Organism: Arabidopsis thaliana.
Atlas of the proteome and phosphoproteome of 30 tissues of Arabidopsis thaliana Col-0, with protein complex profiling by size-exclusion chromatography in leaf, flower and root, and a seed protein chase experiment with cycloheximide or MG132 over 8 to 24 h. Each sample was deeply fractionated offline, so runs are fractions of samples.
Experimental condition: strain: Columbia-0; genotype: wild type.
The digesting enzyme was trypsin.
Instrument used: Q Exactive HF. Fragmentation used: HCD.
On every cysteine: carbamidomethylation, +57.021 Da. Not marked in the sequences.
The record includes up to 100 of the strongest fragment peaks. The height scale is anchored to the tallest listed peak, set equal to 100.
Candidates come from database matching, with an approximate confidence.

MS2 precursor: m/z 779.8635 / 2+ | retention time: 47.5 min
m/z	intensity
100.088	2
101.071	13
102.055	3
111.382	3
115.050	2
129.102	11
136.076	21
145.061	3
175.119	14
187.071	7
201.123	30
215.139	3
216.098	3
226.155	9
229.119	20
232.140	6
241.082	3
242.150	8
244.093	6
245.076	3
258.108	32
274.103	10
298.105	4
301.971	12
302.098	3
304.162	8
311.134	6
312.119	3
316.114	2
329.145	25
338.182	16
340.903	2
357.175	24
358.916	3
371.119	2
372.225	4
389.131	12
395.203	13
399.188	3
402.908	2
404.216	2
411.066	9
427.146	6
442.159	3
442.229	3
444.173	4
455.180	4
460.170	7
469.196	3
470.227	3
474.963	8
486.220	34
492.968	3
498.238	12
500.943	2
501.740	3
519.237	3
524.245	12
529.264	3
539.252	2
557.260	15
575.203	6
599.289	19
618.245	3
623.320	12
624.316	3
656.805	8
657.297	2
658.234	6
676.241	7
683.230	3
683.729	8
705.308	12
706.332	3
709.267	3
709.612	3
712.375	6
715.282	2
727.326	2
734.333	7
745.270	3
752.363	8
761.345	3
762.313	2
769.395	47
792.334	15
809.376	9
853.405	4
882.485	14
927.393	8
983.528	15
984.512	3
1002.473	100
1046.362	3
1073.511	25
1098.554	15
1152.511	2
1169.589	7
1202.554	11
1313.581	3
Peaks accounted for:
- 102.06: imm(E)
- 145.06: b2
- 175.12: y1
- 274.10: b3
- 298.11: int(EDA-18)
- 302.10: int(GED)
- 304.16: y2
- 316.11: int(EDA)
- 371.12: b4-18
- 389.13: b4
- 442.16: b5-18
- 460.17: b5
- 498.24: y4
- 599.29: y5
- 658.23: b7-18
- 676.24: b7
- 712.38: y6
- 727.33: y14-17^2
- 752.36: y7-17
- 769.40: y7
- 882.49: y8
- 983.53: y9
- 1098.55: y10
- 1169.59: y11
Rank 1: SGEDADTLGLTGHER as its M+1 isotope, 0.90
Mods: none; Chemical formula: C62H100N20O27; Calculated mass: 1556.7067 Da; Explained intensity: 25%; Bonds covered: 12 of 14; Precursor neutral mass: 1557.712 Da (M+1 peak); Stretches of unproven order: S1-G2, G12-H13